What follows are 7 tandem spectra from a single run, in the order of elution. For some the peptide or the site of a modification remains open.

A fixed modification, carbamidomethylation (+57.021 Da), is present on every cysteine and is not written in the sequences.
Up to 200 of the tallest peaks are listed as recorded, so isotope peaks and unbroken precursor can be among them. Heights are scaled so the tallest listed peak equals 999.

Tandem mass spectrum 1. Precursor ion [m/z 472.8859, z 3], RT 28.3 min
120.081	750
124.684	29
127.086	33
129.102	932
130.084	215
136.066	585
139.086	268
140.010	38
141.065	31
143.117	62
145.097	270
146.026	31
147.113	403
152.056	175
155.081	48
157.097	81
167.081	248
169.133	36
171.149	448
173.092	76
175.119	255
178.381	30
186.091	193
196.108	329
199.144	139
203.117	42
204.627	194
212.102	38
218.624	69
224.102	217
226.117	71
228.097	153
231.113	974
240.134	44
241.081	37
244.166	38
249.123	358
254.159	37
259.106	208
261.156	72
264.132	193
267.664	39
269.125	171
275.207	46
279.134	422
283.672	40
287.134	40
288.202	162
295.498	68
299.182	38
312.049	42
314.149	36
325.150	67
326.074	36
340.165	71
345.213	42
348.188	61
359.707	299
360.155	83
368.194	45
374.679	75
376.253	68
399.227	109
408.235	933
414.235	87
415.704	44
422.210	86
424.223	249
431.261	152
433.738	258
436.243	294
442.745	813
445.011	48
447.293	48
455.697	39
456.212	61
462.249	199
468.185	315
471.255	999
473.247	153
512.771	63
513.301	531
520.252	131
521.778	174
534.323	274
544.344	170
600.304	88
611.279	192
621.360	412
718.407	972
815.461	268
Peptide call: EFTGS(ph)PPSSATKK - 0.99
Chemical formula: C58H94N15O24P | Calculated mass: 1415.6334 Da | Bonds covered: 8 of 12
Peak assignments: 120.081 imm. F, 129.102 y1-H2O+, 130.084 y1-NH3+, 145.097 int(AT-CO), 147.113 y1+, 155.081 int(AT-H2O), 173.092 int(AT), 249.123 a2+, 259.106 b2-H2O+, 267.664 y5++, 275.207 y2+, 326.074 int(TGS(ph)), 359.707 y7++, 360.155 b3-H2O+, 376.253 y3+, 399.227 y8-H2O++, 408.235 y8++, 442.745 y9-H3PO4++, 447.293 y4+, 471.255 y10-H3PO4++, 521.778 y11-H3PO4++, 534.323 y5+, 621.360 y6+, 718.407 y7+, 815.461 y8+

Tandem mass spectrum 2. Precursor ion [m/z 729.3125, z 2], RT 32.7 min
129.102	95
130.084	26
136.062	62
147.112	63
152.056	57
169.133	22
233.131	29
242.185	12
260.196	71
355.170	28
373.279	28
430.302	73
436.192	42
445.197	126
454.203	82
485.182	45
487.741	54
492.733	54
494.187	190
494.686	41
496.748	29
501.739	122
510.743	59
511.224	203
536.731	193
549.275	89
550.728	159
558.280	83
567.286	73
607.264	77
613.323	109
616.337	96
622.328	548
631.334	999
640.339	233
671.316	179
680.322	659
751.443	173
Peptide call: S(ph)RESS(ph)PSHGLLK - 0.60 / S(ph)RES(ph)SPSHGLLK - 0.25 / SRES(ph)S(ph)PSHGLLK - 0.10
Positional isomers that this scan does not fully resolve.
Peak assignments, assuming the first: 129.102 y1-H2O+, 130.084 y1-NH3+, 147.112 y1+, 242.185 y2-H2O+, 260.196 y2+, 355.170 b3-H3PO4+, 373.279 y3+, 430.302 y4+, 494.187 b9-H3PO4++, 494.686 b9-H3PO4++ 13C, 550.728 b10-H3PO4++, 607.264 b11-H3PO4++, 680.322 p-H3PO4++, 751.443 y7+

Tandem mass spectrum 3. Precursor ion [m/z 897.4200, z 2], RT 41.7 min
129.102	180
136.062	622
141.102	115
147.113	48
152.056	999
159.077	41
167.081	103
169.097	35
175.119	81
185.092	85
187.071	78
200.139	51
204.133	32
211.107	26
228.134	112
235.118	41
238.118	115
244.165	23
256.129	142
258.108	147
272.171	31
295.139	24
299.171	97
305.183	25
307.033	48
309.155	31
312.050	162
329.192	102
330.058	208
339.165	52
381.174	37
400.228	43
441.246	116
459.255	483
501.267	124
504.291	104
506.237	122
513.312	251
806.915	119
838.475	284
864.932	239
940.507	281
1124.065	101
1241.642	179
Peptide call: NLATSADT(ph)PPSTVPGTGK - 0.70 / NLATS(ph)ADTPPSTVPGTGK - 0.10 / NLAT(ph)SADTPPSTVPGTGK - 0.05
Positional isomers that this scan does not fully resolve.
Peak assignments, assuming the first: 129.102 y1-H2O+, 147.113 y1+, 200.139 a2+, 204.133 y2+, 211.107 b2-NH3+, 228.134 b2+, 238.118 int(PGT-H2O), 256.129 int(PGT), 299.171 b3+, 305.183 y3+, 441.246 y5-H2O+, 459.255 y5+, 940.507 y10+

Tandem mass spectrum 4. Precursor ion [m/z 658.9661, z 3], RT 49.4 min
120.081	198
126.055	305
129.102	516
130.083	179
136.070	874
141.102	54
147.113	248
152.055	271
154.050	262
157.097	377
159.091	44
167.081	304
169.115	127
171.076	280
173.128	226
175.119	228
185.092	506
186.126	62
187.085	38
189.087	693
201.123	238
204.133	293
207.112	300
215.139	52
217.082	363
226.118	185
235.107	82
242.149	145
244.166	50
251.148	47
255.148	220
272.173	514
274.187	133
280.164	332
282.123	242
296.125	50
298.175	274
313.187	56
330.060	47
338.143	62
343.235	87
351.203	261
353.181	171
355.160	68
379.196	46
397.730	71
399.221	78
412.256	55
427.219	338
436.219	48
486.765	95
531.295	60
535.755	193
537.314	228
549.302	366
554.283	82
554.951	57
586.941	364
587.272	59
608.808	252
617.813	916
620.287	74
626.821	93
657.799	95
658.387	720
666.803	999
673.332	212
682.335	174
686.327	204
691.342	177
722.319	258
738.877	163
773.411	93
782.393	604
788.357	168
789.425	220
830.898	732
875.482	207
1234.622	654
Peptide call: SEPSLEPESFRS(ph)PTFGK - 0.75 / SEPSLEPES(ph)FRSPTFGK - 0.25
Positional isomers that this scan does not fully resolve.
Peak assignments, assuming the first: 120.081 imm. F, 129.102 y1-H2O+, 147.113 y1+, 189.087 a2+, 204.133 y2+, 217.082 b2+, 280.164 int(PSL-H2O), 296.125 b3-H2O+, 298.175 int(PSL), 351.203 y3+, 427.219 int(EPSL), 531.295 y5-H2O+, 549.302 y5+, 586.941 y15+++, 587.272 y15+++ 13C, 617.813 y11-H3PO4++, 666.803 y11++, 682.335 y12-H3PO4++, 722.319 y12-H2O++, 738.877 y13-H3PO4++, 782.393 y14-H3PO4++, 1234.622 y11-H3PO4+

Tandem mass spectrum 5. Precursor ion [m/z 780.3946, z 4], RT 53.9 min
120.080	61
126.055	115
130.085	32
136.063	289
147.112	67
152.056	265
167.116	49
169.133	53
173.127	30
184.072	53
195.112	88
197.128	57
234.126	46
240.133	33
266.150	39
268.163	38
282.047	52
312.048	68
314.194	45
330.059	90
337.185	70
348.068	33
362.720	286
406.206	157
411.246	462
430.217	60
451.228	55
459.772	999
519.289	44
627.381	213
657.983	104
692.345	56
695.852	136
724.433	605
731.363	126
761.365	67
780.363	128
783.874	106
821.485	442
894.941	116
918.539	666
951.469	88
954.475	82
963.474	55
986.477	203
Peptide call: NS(ph)PGLGSLVSPHGPHM(ox)PPAASIPPPPGLGGVK - 0.85
Chemical formula: C136H217N38O42PS | Calculated mass: 3117.5471 Da | Bonds covered: 6 of 31
Peak assignments: 130.085 y1-NH3+, 147.112 y1+, 167.116 int(PP-CO), 184.072 b2-H3PO4+, 195.112 int(PP), 240.133 int(PAA), 266.150 int(PPA), 268.163 int(PGL), 282.047 b2+, 314.194 y7++, 337.185 int(PPAA), 362.720 y8++, 411.246 y9++, 451.228 b5-H3PO4+, 459.772 y10++, 519.289 int(PPPGLG), 627.381 y7+, 724.433 y8+, 783.874 b16-H3PO4++, 821.485 y9+, 918.539 y10+

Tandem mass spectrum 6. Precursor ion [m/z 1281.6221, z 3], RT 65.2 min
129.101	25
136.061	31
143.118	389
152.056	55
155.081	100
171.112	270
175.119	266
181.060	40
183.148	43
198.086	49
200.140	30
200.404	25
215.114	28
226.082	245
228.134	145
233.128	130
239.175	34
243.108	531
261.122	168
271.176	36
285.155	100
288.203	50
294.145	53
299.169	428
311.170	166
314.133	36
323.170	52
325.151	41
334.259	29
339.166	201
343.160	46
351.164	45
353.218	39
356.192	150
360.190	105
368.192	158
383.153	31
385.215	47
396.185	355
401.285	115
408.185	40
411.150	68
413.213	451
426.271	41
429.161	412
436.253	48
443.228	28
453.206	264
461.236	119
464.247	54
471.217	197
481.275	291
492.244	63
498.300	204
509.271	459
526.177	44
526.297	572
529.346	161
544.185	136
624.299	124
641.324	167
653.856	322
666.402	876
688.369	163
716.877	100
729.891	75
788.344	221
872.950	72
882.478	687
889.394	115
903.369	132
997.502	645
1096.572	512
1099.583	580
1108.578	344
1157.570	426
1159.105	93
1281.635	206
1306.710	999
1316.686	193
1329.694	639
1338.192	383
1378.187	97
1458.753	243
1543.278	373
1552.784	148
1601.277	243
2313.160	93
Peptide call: GIQNIDPESDPYVTPGSVLGGTATS(ph)PIVDTDHQLLR - 0.85
Chemical formula: C163H261N44O61P | Calculated mass: 3841.8411 Da | Bonds covered: 15 of 35
Peak assignments: 143.118 a2+, 155.081 int(PG), 171.112 b2+, 175.119 y1+, 200.140 int(NI-CO), 215.114 int(QN-CO), 228.134 int(NI), 233.128 int(PY-CO), 243.108 int(QN), 261.122 int(PY), 271.176 a3+, 288.203 y2+, 299.169 b3+, 314.133 int(PES), 343.160 int(NID), 356.192 int(IQN), 360.190 int(PYV), 396.185 b4-NH3+, 401.285 y3+, 413.213 b4+, 429.161 int(DPES), 461.236 int(PYVT), 471.217 int(QNID), 498.300 a5+, 509.271 b5-NH3+, 526.297 b5+, 529.346 y4+, 624.299 b6-NH3+, 641.324 b6+, 653.856 y11++, 666.402 y5+, 688.369 y12-H3PO4++, 882.478 y7+, 997.502 y8+, 1096.572 y9+, 1108.578 y22-H3PO4++, 1157.570 y22++, 1159.105 y23-H3PO4++, 1306.710 y11+, 1552.784 y30-H3PO4++

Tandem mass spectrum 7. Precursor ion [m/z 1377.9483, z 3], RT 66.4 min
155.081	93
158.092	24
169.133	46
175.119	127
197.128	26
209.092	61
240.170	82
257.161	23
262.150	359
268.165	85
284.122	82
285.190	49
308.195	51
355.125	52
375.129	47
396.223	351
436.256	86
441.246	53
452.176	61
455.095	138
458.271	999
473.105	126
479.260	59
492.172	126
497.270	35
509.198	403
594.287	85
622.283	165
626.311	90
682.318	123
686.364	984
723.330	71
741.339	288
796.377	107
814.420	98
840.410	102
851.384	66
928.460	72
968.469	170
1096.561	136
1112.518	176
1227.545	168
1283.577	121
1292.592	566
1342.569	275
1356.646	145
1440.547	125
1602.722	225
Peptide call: (pyro)-QNEPGLQTEDVQKPPLQMDNSVFLDDDS(ph)NQPMPVSR - 0.90
Chemical formula: C171H268N47O66PS2 | Calculated mass: 4130.8239 Da | Bonds covered: 12 of 35
Peak assignments: 155.081 int(PG), 158.092 y1-NH3+, 169.133 int(PV-CO), 175.119 y1+, 197.128 int(PV), 257.161 int(QK), 262.150 y2+, 268.165 int(PGL), 284.122 int(EPG), 308.195 int(PPL), 355.125 b3+, 396.223 int(PGLQ), 436.256 int(PPLQ), 441.246 y4-NH3+, 452.176 b4+, 458.271 y4+, 492.172 b5-NH3+, 497.270 int(PGLQT), 509.198 b5+, 594.287 a6+, 622.283 b6+, 626.311 int(PGLQTE), 682.318 int(PPLQMD), 686.364 y6+, 814.420 y7+, 851.384 b8+, 928.460 y8+, 1112.518 y10-H3PO4+, 1227.545 y11-H3PO4+, 1292.592 y23-H3PO4++, 1342.569 y12-H3PO4+, 1356.646 y24-H3PO4++, 1440.547 y12+, 1602.722 y14-H3PO4+

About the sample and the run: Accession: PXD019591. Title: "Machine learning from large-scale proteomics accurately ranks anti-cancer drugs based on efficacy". Source species: Homo sapiens. Conditions of this sample: material: cancer cell line. Proteins were digested with trypsin. The instrument used was Q Exactive Plus.